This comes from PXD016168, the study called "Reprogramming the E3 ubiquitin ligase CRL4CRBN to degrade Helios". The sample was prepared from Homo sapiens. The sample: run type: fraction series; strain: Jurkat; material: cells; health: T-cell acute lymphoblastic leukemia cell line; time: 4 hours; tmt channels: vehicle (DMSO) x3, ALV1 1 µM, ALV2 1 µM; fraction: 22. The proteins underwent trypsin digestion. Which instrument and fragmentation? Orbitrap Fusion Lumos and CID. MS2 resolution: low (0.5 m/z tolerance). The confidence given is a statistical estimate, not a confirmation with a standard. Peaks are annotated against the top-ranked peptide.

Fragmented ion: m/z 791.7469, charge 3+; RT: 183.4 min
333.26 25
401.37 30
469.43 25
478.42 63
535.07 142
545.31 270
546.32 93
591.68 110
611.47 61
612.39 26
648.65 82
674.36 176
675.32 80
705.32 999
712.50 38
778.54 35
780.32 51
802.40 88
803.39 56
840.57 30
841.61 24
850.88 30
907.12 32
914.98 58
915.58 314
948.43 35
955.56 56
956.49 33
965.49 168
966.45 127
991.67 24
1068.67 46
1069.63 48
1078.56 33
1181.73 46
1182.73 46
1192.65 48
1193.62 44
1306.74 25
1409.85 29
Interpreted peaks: y3 = 333.26 | y5 = 545.31 | y6 = 674.36 | y7 = 802.40 | y8 = 965.49 | y9 = 1078.56 | y10 = 1192.65 | b2 = 401.37 | b4 = 611.47 | b5 = 712.50 | b6 = 840.57 | b7 = 955.56 | b8 = 1068.67 | b8^2 = 535.07 | b9 = 1181.73 | b9^2 = 591.68 | b10^2 = 648.65 | b11^2 = 705.32 | b14^2 = 914.98 | y8-NH3 = 948.43 | y5 isotope = 546.32 | b4 isotope = 612.39 | y6 isotope = 675.32 | y7 isotope = 803.39 | b7 isotope = 956.49 | y8 isotope = 966.45 | y10 isotope = 1193.62
Leading candidate: (+229.16)-GNPLTQDILNLYQEPDGTR
ID confidence: 0.99
Theoretical neutral mass: 2372.2175 Da
Precursor mass error: +0.6 ppm
Intensity explained: 80%
Organism: Homo sapiens
Measured neutral mass: 2372.219 Da